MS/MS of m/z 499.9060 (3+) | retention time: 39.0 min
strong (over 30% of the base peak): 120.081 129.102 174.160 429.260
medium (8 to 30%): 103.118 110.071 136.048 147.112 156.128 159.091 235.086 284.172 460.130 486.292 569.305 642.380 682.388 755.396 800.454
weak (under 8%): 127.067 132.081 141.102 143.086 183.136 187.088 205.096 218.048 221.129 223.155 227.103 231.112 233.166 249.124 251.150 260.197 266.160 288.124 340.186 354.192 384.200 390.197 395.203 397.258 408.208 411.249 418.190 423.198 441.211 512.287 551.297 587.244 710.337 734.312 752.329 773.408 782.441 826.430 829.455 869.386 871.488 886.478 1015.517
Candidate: SM(+15.99)FTEGFLGDLHK [85%]; TM(+15.99)FSEGFLGDLHK [10%]
Another sequence also explains some of the peaks.
Mods: oxidation on M2 | Molecular formula: C67H100N16O21S | Monoisotopic mass: 1496.6970 Da | Bond coverage: 9 of 12 | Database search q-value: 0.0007 | Order not shown by the fragments: S1-T4
Peaks accounted for, assuming the first:
Imm-H: 110.07
Imm-F: 120.08
y1-H2O: 129.10
y1: 147.11
y2-H2O: 266.16
y2: 284.17
y3: 397.26
int GDLH: 423.20
y4: 512.29
y5-H2O: 551.30
y5: 569.31
y6: 682.39
b7-CH4SO: 752.33
y7: 829.46
y8: 886.48
y9: 1015.52

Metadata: Protease for the digest: trypsin.